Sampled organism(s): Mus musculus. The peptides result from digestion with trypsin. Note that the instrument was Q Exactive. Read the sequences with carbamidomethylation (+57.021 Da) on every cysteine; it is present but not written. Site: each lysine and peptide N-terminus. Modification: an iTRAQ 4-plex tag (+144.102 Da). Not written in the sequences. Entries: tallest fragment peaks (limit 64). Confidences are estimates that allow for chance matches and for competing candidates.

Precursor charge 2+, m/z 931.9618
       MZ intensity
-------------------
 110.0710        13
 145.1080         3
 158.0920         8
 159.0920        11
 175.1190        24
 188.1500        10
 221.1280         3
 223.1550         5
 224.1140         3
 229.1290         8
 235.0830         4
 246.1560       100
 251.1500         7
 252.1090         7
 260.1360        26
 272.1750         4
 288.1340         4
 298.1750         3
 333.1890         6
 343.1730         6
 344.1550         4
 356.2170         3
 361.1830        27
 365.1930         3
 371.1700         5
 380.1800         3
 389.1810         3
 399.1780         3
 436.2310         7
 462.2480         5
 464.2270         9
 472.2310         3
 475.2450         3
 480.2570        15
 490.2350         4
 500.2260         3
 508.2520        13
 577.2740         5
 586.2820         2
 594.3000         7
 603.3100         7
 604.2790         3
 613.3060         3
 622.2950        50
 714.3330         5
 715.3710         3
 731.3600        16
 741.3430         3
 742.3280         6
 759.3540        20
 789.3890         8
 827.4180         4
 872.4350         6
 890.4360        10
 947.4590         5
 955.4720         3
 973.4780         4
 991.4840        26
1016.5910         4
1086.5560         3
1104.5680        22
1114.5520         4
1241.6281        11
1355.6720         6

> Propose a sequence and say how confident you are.
1. DTFNHLTTWLEDAR [99%]

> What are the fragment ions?
y1 = 175.12; y2 = 246.16; y5 = 603.31; y6 = 789.39; y7 = 890.44; y8 = 991.48; y9 = 1104.57; y10 = 1241.63; y11 = 1355.67; b1 = 260.14; b2 = 361.18; b3 = 508.25; b4 = 622.30; b5 = 759.35; b6 = 872.44; b7 = 973.48; y1-17 = 158.09; y2-17 = 229.13; y3-17 = 344.16; y5-17 = 586.28; y9-18 = 1086.56; b2-18 = 343.17; b4-18 = 604.28; b5-18 = 741.34; b5-17 = 742.33; b7-18 = 955.47; a2 = 333.19; a3 = 480.26; a4 = 594.30; a5 = 731.36; internal HL-28 = 223.16; internal NH-28 = 224.11; internal HL = 251.15; internal NH = 252.11; internal TW = 288.13; internal NHL = 365.19; internal TTW-18 = 371.17; internal TTW = 389.18; internal FNH = 399.18; internal TFNH = 500.23; imm. H = 110.07; imm. W = 159.09; tag ion = 145.11

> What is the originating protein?
Ras-related protein Rab-2A (Rab2a, P53994), residues 92 to 105.

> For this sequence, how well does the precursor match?
The m/z calculates to 931.9613, so the error is +0.5 ppm.

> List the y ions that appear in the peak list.
y1, y2, y5, y6, y7, y8, y9, y10 and y11.

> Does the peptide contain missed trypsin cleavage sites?
Missed sites: 0.